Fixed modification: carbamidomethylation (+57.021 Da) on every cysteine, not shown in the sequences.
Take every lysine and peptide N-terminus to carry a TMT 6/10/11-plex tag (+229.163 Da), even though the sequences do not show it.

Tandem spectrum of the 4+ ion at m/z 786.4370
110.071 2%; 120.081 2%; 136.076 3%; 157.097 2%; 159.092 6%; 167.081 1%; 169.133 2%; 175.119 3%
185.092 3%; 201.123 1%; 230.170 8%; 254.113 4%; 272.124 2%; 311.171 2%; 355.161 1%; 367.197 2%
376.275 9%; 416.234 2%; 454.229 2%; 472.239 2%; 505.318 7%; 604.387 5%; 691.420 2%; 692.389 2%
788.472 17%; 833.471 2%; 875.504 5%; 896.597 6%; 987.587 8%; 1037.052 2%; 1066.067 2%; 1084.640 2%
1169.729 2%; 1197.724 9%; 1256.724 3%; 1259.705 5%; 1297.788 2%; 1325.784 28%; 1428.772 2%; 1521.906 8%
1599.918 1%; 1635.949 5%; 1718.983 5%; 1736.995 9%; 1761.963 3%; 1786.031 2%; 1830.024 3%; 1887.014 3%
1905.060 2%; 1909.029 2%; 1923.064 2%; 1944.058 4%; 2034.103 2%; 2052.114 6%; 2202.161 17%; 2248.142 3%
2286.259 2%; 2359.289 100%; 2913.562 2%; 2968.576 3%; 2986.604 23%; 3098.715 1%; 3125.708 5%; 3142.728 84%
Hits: {"NFATSLYSMIKGDTSGDYKK": "very likely, 90%"}
PTMs: only the fixed ones; Formula: C130[13C]16H232N28[15N]4O41S; Precursor mass error: -0.1 ppm; Cleavages seen: 5 of 19; From protein: Annexin A5 (ANXA5, P08758); Location: 291-310; Observed mass: 3141.719 Da; Stretches of unproven order: N1-I10, G12-D13, T14-D17, Y18-K19
Peak labels:
376.275 → y1
896.597 → y3
1256.724 → y7
1428.772 → y9
1786.031 → y10
1887.014 → b13
3142.728 → precursor
120.081 → Imm-F
136.076 → Imm-Y
230.170 → intact tag

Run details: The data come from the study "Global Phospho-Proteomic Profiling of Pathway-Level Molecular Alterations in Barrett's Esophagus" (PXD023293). Sample source (organism): Homo sapiens. Experimental condition: material: esophageal biopsy; multiplexed: Barrett's esophagus, paired adjacent normal and non-Barrett's control biopsies. Protease used: trypsin. The peptides were measured on Q Exactive HF-X. Fragment m/z values are singly charged equivalents where a charge could be assigned, and as recorded otherwise.